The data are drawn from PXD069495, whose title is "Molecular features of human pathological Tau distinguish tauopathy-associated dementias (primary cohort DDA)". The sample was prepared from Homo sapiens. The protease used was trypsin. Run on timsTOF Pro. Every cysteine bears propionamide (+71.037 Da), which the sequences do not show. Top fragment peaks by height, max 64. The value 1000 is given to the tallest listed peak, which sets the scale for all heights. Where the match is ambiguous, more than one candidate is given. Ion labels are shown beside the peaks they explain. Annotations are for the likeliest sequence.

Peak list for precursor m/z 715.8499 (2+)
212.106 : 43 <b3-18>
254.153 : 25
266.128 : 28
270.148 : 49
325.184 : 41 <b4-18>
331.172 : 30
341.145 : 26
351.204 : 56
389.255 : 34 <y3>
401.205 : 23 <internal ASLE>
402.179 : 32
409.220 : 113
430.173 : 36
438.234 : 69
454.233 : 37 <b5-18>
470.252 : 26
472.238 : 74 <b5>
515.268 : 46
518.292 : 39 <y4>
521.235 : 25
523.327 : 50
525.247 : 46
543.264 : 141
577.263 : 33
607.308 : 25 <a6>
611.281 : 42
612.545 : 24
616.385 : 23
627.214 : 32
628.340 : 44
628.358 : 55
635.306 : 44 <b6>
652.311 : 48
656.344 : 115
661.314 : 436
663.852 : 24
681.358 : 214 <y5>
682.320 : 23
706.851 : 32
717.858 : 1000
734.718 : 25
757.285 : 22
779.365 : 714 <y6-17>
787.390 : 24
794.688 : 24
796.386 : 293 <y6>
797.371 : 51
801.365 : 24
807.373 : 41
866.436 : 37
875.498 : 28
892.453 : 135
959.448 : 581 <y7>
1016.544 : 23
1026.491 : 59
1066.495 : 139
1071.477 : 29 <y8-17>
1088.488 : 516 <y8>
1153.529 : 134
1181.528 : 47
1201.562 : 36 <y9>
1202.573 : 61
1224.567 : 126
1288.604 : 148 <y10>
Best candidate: AASLEYDYETIR, confident, 99%
PTMs: none; Monoisotopic mass: 1429.6725 Da; Precursor error: +8.9 ppm; Taxon: Homo sapiens; Observed mass: 1429.685 Da; Residues the ladder does not order: T10-R12